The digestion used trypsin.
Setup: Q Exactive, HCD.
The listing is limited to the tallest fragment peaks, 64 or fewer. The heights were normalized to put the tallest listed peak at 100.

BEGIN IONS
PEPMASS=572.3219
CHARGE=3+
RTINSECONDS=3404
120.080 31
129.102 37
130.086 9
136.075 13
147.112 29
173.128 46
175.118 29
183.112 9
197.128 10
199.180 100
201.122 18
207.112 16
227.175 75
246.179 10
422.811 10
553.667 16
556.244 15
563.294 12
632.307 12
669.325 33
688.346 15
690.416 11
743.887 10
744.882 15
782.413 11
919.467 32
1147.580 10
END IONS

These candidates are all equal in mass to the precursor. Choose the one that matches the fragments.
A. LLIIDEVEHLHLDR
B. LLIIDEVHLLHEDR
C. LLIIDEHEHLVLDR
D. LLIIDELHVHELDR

It is B, LLIIDEVHLLHEDR. The b and y ion matches total 6 for A, 9 for B, 5 for C and 6 for D.

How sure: near certain, 99%
Peaks accounted for: 175.118 (y1); 199.180 (a2); 227.175 (b2); 556.244 (y4); 669.325 (y5); 688.346 (y11++); 744.882 (y12++); 782.413 (y6); 919.467 (y7); 1147.580 (y9)